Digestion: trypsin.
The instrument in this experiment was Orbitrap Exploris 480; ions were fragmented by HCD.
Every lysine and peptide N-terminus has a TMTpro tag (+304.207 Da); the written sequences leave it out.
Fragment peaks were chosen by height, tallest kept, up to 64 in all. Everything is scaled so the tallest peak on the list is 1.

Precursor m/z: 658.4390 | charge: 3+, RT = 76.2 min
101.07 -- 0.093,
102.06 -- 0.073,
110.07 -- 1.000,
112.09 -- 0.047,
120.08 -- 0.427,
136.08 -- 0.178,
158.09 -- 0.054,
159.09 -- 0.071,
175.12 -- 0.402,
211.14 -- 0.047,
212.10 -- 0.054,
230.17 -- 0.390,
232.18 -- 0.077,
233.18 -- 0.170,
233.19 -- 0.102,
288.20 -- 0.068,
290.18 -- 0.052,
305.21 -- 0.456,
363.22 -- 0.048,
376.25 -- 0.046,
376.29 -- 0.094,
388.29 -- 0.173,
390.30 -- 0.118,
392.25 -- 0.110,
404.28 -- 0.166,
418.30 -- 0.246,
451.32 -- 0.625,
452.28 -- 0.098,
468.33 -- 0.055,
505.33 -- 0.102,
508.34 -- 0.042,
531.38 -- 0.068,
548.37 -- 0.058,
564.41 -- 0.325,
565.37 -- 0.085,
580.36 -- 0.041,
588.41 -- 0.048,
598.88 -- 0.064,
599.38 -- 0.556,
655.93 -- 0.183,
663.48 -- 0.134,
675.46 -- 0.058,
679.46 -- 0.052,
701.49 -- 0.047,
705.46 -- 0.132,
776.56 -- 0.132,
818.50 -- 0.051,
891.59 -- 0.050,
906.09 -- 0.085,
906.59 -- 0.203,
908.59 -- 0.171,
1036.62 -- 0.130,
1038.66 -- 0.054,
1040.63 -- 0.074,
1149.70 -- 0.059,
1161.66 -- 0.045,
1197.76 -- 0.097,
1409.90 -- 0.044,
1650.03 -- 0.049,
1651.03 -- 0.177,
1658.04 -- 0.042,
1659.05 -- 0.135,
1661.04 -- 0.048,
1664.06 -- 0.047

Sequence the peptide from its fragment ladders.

For the precursor at m/z 658.4390 in charge state 3+, the neutral mass is 1972.295 Da.

y ions read from the C-terminal end; the starting point is water plus a proton (19.018):
y1 451.32: +432.30 = K(+304.21)
y2 564.41: +113.09 = L/I
y3 663.48: +99.07 = V
y4 776.56: +113.08 = L/I
y5 891.59: +115.03 = D
y6 1038.66: +147.07 = F
Last y ion to whole peptide (MH+): 934.64 = residues not identified by this step

b series | from N-terminus | start H+ (1.007):
b1 404.28: +403.27 = V with the terminal +304.21
b? 1197.76: +793.48 = residues not identified by this step
b? 1409.90: +212.14 = possibly L/I + V
Whole peptide (MH+, less water) minus the last b ion: 545.39 = possibly K(+304.21) + L/I

Across the two ladders, b 404.28 to the complement of y 1038.66: 531.37 = possibly K(+304.21) + V

That gives V(531.37 Da)FDLVLK; these steps do not settle the rest. Each L may be isoleucine.

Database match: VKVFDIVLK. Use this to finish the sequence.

531.37 Da is K(tmtpro)V, whose residues add up to 531.371.
The whole peptide comes to 1972.291 Da, against 1972.295 measured.

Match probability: 0.99
Peak labels:
451.32 y1
564.41 y2
663.48 y3
776.56 y4
891.59 y5
1038.66 y6
404.28 b1
468.33 b3^2+
1197.76 b5
599.38 b5^2+
655.93 b6^2+
1409.90 b7
705.46 b7^2+
376.29 a1
120.08 F immonium
305.21 tag ion